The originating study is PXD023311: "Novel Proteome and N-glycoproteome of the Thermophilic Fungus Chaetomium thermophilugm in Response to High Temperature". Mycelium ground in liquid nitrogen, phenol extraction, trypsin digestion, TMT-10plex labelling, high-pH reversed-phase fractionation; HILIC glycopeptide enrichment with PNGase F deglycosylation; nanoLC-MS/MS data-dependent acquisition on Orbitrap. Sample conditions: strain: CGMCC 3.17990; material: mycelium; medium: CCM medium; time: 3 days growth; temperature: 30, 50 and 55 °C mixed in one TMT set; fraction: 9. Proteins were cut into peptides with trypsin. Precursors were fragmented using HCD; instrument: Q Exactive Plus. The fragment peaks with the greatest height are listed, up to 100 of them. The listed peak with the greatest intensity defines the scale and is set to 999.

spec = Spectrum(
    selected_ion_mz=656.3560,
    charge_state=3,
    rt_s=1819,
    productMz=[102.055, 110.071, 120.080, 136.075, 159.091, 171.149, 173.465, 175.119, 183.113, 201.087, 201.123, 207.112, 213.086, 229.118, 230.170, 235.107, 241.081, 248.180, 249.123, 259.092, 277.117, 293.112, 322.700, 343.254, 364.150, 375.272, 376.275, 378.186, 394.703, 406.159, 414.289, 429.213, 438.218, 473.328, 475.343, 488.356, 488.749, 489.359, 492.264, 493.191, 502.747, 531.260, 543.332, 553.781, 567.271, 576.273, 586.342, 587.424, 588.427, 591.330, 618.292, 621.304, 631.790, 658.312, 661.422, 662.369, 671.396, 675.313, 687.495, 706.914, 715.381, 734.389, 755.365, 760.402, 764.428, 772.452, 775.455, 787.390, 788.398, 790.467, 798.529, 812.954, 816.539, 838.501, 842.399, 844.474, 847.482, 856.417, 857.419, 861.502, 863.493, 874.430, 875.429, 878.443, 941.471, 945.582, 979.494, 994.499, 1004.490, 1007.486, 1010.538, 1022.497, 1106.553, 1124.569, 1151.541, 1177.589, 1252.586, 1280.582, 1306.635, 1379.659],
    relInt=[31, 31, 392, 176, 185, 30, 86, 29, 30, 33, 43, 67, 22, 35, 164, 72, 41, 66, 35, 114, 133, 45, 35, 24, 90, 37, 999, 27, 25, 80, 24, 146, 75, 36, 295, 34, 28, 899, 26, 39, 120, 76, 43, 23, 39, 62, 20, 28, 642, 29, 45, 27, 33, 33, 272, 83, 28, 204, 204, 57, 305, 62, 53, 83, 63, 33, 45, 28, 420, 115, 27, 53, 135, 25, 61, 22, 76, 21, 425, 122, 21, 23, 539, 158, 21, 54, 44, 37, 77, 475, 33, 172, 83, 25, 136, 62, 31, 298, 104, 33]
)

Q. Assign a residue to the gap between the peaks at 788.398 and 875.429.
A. Difference 87.031, in line with serine (S) (residue mass 87.032).

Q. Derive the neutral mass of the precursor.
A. 1966.046 Da, the result of (m/z minus 1.00728) times 3.

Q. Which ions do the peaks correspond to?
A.
- y1, 376.275
- y2, 489.359
- y3, 588.427
- y4, 687.495
- y5, 816.539
- y6, 945.582
- b3, 531.260
- b4, 618.292
- b5, 675.313
- b6, 788.398
- b7, 875.429
- b8, 1022.497
- b9, 1151.541
- b10, 1280.582
- b11, 1379.659
- y5-H2O, 798.529
- b7-H2O, 857.419
- b8-H2O, 1004.490
- a6, 760.402
- a8, 994.499
- a10, 1252.586
- int(LS-H2O), 183.113
- int(LS), 201.123
- int(SF-CO), 207.112
- int(EV), 229.118
- int(SF), 235.107
- int(EE-H2O), 241.081
- int(FE-CO), 249.123
- int(EE), 259.092
- int(FE), 277.117
- int(SFE), 364.150
- int(FEE), 406.159
- int(SFEE), 493.191
- imm(E), 102.055
- imm(F), 120.080
- tag ion, 230.170

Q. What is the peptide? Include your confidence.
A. [TMT6plex]-GEDSGLSFEEVVLK[TMT6plex]
ID confidence: fairly confident

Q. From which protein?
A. Threonine synthase (CTHT_0002020, G0RZ80, Chaetomium thermophilum), residues 28 to 41.

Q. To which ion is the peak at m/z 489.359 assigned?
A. At m/z 489.359 the ion is y2, which denotes the last 2 residues (LK), charge 1+.

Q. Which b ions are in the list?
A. b3, b4, b5, b6, b7, b8, b9, b10 and b11.

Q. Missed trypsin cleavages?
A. Missed cleavages: none.